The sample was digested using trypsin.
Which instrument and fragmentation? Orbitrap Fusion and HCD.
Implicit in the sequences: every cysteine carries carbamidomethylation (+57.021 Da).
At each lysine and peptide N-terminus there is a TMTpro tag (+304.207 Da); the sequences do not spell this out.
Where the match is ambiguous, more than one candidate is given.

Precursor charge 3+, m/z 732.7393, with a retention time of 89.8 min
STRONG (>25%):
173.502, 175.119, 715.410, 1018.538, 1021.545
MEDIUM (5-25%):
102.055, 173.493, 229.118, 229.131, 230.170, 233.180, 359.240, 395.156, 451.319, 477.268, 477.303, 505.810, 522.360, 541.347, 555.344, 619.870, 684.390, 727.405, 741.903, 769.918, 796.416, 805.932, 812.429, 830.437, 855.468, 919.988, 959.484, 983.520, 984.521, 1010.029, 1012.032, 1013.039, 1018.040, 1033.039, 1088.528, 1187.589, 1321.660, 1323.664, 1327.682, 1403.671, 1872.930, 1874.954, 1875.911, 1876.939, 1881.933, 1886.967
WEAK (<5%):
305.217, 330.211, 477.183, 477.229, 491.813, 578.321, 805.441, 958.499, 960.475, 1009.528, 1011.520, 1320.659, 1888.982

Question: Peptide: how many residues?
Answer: 15 residues in total.

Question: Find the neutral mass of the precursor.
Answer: Result 2195.196 Da; calc: (m/z − 1.00728) × 3.

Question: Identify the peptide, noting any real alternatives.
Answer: GKSEVEENGAVEIAR, 0.90

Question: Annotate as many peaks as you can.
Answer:
y1: 175.119
y3: 359.240
y7: 715.410
y9: 958.499
b4²⁺: 505.810
b5²⁺: 555.344
b6²⁺: 619.870
b7²⁺: 684.390
b9²⁺: 769.918
b10²⁺: 805.441
y2-NH3: 229.131
y8-NH3: 812.429
immonium E: 102.055
cleaved tag: 305.217

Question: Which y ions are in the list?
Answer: y1, y3, y7 and y9.

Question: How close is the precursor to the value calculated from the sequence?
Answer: From the calculated m/z, 732.7420, an error of -3.7 ppm follows.